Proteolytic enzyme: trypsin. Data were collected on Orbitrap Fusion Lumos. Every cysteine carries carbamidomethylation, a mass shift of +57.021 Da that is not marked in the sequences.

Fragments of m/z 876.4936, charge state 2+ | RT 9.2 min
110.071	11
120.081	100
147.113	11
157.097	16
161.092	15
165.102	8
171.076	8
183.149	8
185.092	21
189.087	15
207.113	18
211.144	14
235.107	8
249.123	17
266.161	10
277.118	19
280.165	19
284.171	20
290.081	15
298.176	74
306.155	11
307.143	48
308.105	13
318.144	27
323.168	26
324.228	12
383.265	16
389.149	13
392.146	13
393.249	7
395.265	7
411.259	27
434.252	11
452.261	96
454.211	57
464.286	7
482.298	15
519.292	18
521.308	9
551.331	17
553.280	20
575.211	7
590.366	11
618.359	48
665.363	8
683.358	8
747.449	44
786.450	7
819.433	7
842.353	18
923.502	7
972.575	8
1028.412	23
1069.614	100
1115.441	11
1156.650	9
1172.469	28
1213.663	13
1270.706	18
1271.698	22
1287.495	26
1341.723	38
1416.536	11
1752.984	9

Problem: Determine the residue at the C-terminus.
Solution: The residue is lysine (K).

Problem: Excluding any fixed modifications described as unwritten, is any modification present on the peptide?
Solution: Nope.

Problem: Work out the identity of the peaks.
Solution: 147.11 is y1; 284.17 is y2; 452.26 is y4; 551.33 is y5; 747.45 is y7; 1069.61 is y10; 1156.65 is y11; 1213.66 is y12; 1341.72 is y14; 185.09 is b2; 298.18 is b3; 411.26 is b4; 482.30 is b5; 266.16 is y2-H2O; 434.25 is y4-H2O; 280.17 is b3-H2O; 393.25 is b4-H2O; 464.29 is b5-H2O; 521.31 is b6-H2O; 665.36 is b8-H2O; 157.10 is a2; 383.27 is a4; 183.15 is internal PL-CO; 211.14 is internal PL; 306.16 is internal PAH; 323.17 is internal PPQ; 324.23 is internal PLL; 395.27 is internal PLLA; 519.29 is internal PPQPV; 618.36 is internal PPQPVV; 110.07 is H immonium

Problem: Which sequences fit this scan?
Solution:
- SPLLAGGSPPQPVVPAHK, probability 99%

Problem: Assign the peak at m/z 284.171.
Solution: Ion y2 is the peak at m/z 284.171: the last 2 residues (HK), charge 1+.